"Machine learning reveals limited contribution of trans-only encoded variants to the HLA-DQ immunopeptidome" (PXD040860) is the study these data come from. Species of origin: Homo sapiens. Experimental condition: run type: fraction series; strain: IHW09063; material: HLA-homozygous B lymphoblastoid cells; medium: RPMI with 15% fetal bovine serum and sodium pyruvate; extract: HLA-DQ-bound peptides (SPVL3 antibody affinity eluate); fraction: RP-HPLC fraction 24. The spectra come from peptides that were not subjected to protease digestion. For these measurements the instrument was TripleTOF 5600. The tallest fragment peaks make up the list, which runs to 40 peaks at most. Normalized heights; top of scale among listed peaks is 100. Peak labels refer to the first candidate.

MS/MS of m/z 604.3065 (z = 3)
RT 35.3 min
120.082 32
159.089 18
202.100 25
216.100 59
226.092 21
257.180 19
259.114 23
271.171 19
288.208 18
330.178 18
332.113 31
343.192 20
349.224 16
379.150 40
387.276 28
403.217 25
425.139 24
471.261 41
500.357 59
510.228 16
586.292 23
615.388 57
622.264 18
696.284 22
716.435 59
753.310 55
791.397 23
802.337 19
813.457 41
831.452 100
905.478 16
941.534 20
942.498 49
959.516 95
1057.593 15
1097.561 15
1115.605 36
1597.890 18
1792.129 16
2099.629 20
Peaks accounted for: 288.208 y2 +LR | 387.276 y3 +V | 500.357 y4 +L | 615.388 y5 +D | 716.435 y6 +T | 831.452 y7 +D | 959.516 y8 +Q | 1115.605 y10 +GV | 216.100 b2 +SQ | 696.284 b5 +YMW | 753.310 b6 +G | 271.171 y2-NH3 | 813.457 y7-H2O | 941.534 y8-H2O | 942.498 y8-NH3 | 471.261 y8-H2O²⁺ | 332.113 internal DTD | 159.089 immonium W
Peptide call: SQYMWGVQDTDLVLR
Reliability: 0.99
Alternative assignments: none found
PTMs: none
Matched intensity: 64%
Backbone bonds with an ion: 10 of 14
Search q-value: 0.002
From protein: Tumor necrosis factor alpha-induced protein 3 (TNFAIP3, P21580)
Protein positions: 109-123
Measured neutral mass: 1809.898 Da
Residues the ladder does not order: S1-Q2, Y3-W5, L14-R15